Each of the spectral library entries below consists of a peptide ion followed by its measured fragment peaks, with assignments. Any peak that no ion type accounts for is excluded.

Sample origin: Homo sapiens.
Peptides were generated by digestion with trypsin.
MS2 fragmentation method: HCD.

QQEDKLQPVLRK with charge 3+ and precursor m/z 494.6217
129.103 21 y1-H2O
226.119 4 int. QP
239.115 5 b2-H2O
240.099 15 b2-NH3
244.130 4 int. DK
306.714 17 y5 2+
362.232 6 y6-NH3 2+
362.686 4 b6-H2O 2+
416.299 12 y3
483.181 9 b4-H2O
488.618 35 precursor-H2O 3+
488.951 37 precursor-H2O 3+ isotope
515.370 9 y4
548.848 6 y9 2+
604.365 6 y10-H2O 2+
604.857 5 y10-NH3 2+
611.282 6 b5-H2O
612.421 100 y5
723.454 8 y6-NH3
725.349 16 b6-NH3
740.480 11 y6
853.408 5 b7-NH3
853.569 4 y7
Match probability: 0.99